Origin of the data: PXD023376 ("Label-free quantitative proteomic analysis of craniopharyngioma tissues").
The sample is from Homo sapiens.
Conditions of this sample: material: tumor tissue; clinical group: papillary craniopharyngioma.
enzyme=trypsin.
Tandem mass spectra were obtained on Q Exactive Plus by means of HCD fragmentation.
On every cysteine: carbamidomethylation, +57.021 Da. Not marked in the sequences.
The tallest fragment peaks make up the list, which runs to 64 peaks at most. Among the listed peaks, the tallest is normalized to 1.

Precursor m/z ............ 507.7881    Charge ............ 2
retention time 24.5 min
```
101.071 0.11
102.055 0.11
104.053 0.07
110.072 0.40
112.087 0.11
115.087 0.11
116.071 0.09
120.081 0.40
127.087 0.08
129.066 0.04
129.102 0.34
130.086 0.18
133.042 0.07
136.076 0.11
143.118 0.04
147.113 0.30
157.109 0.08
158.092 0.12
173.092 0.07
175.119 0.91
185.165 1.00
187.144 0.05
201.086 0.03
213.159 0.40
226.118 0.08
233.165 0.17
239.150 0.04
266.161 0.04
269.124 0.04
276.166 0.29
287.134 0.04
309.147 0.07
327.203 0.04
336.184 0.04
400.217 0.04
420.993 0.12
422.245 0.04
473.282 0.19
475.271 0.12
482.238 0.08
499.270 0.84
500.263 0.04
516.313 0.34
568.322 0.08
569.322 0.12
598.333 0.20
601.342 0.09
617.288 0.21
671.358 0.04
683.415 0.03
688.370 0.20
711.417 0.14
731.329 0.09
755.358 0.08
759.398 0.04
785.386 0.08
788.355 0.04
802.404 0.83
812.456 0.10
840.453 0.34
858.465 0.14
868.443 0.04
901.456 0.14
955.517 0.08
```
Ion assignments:
175.119  y1
499.270  b4
516.313  y4
840.453  b7
598.333  b5
711.417  b6
858.465  y7
158.092  y1-NH3
101.071  immonium Q
112.087  immonium R-NH3
102.055  immonium E
157.109  y1-H2O
482.238  b4-NH3
287.134  y2-NH3
400.217  y3-NH3
759.398  y6
239.150  b2-NH3
683.415  a6
Rank 1: RVQDVIER (firm, 99%)
Modifications: none
Molecular formula: C42H75N15O14
Matched intensity: 34%
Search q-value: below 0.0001
Precursor neutral mass: 1013.562 Da
Order not shown by the fragments: Q3-D4